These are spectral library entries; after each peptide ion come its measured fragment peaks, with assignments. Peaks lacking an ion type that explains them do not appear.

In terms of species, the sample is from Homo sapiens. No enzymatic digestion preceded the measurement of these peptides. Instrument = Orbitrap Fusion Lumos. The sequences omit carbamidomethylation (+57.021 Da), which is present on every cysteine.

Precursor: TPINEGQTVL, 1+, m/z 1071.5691
171.112 / 39 = a2
199.107 / 42 = b2
244.092 / 57 = NE internal
312.190 / 30 = b3
325.185 / 58 = PIN internal
426.234 / 89 = b4
429.170 / 20 = NEGQ internal
454.229 / 59 = PINE internal
527.280 / 44 = a5
537.267 / 34 = b5-H2O
538.248 / 42 = b5-NH3
555.274 / 100 = b5
612.300 / 34 = b6
639.307 / 33 = PINEGQ internal
722.347 / 55 = b7-H2O
723.328 / 41 = b7-NH3
740.356 / 68 = b7
823.390 / 59 = b8-H2O
Match confidence: very strong, 99%

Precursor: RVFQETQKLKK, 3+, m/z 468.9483
129.102 / 100 = y1-H2O
130.086 / 12 = y1-NH3
147.113 / 20 = y1
242.186 / 6 = KL internal
256.177 / 7 = b2
275.207 / 7 = y2
388.291 / 7 = y3
403.245 / 20 = b3
516.386 / 12 = y4
531.303 / 36 = b4
627.418 / 6 = y5-NH3
632.349 / 8 = a5
644.445 / 12 = y5
660.346 / 35 = b5
743.382 / 9 = b6-H2O
745.493 / 26 = y6
761.393 / 17 = b6
874.535 / 10 = y7
889.452 / 21 = b7
1017.549 / 15 = b8
1102.635 / 8 = a9
1112.615 / 21 = b9-H2O
1130.632 / 43 = b9
1241.705 / 8 = b10-NH3
1258.725 / 43 = b10
Match confidence: very strong, 99%

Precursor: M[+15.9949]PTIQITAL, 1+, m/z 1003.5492
181.096 / 44 = b2-CH4SO
245.095 / 100 = b2
282.143 / 25 = b3-CH4SO
304.187 / 14 = y3
325.186 / 40 = TIQ-H2O internal
343.197 / 33 = TIQ internal
346.142 / 42 = b3
395.226 / 16 = b4-CH4SO
431.231 / 29 = a4
440.248 / 35 = PTIQ internal
441.215 / 52 = b4-H2O
459.227 / 35 = b4
523.286 / 63 = b5-CH4SO
553.331 / 23 = PTIQI internal
587.284 / 88 = b5
636.370 / 38 = b6-CH4SO
700.367 / 32 = b6
Match confidence: very strong, 99%

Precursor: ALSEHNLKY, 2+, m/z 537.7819
136.076 / 36 = immonium Y
157.133 / 39 = a2
182.081 / 7 = y1
185.128 / 15 = b2
310.176 / 9 = y2
468.182 / 6 = SEHN internal
520.270 / 3 = y4-NH3
652.300 / 9 = b6
674.359 / 8 = y5
737.395 / 4 = a7
765.386 / 32 = b7
803.407 / 4 = y6
890.435 / 100 = y7
893.485 / 13 = b8
1003.523 / 21 = y8
Match confidence: very strong, 99%